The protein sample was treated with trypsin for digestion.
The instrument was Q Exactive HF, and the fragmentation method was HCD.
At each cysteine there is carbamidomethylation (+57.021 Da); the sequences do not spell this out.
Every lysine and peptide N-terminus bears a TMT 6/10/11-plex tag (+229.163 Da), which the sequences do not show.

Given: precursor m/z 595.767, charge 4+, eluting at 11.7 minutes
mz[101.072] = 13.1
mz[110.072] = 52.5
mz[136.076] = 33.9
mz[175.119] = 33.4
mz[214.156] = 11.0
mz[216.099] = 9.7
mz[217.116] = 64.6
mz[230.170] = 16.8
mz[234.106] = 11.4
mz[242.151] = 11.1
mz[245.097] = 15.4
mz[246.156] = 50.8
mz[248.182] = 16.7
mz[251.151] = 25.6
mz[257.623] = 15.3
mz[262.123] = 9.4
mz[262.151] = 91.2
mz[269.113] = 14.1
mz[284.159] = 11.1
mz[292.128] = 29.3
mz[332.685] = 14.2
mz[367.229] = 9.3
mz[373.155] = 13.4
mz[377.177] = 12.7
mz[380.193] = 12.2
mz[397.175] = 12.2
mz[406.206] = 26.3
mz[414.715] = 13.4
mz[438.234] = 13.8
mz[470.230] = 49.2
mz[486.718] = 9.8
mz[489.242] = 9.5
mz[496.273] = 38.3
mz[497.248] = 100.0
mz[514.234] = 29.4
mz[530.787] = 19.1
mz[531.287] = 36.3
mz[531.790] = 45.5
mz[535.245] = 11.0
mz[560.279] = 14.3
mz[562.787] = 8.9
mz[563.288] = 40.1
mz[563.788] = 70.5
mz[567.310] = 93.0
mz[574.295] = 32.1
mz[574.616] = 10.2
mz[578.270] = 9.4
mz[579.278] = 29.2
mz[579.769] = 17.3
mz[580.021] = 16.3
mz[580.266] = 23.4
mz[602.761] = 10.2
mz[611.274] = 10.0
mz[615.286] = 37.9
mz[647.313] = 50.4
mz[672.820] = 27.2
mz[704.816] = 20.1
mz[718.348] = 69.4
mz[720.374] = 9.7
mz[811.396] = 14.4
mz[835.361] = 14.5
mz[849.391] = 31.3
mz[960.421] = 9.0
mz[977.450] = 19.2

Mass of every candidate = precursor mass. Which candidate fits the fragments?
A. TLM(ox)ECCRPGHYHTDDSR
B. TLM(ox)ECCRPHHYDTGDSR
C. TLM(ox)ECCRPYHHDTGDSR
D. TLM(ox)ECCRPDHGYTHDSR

TLM(ox)ECCRPDHGYTHDSR, labeled D. Matched b and y ion counts: 5 for A, 6 for B, 6 for C and 10 for D.

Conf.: confident
Annotation: y2 (262.151) | H immonium (110.072) | y5 (615.286) | Y immonium (136.076) | y1 (175.119) | y4 (514.234) | b9^2 (704.816) | p-64^4 (579.769) | tag ion (230.170) | p-64^4 M+1 (580.021) | y4^2 (257.623) | y7 (835.361) | y3 (377.177) | y8^2 (486.718) | b4 (720.374)
Probably co-isolated: HEAPMQM(ox)ASAQDAR (3+, m/z 596.62): y2 (246.156) | y4 (489.242) | b2 (496.273) | y5 (560.279) | b3 (567.310) | y6 (647.313) | y7 (718.348)